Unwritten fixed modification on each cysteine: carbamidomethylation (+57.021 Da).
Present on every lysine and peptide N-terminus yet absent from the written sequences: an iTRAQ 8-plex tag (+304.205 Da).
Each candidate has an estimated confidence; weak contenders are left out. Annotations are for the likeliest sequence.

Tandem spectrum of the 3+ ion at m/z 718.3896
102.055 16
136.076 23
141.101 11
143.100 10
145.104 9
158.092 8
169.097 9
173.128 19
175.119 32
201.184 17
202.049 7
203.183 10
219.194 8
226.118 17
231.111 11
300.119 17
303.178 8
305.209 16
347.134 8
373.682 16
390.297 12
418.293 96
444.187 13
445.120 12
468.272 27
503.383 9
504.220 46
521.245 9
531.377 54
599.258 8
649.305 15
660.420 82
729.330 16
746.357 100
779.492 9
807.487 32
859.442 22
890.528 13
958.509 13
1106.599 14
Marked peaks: [(175.12, "y1"), (303.18, "y2"), (521.25, "y3"), (649.31, "y4"), (746.36, "y5"), (373.68, "y5++"), (859.44, "y6"), (958.51, "y7"), (418.29, "b1"), (531.38, "b2"), (660.42, "b3"), (807.49, "b4"), (158.09, "y1-NH3"), (504.22, "y3-NH3"), (729.33, "y5-NH3"), (890.53, "b5-H2O"), (1106.60, "b7-H2O"), (390.30, "a1"), (503.38, "a2"), (779.49, "a4"), (226.12, "PQ internal"), (347.13, "QW[+31.9898] internal"), (444.19, "PQW[+31.9898] internal"), (102.06, "Imm-E"), (305.21, "tag ion")]
Top hit: LIEFTESAVIPQW[+31.9898]QR
ID confidence: highly likely, 90%
Matched intensity: 77% | Observed mass: 2152.147 Da

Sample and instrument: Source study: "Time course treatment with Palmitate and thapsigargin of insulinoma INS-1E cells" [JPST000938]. Sample source (organism): Rattus rattus. Recorded for this sample: material: INS-1E insulinoma cells; strain: INS-1E. Protease for the digest: trypsin. Run on LTQ Orbitrap Velos, fragmented with HCD.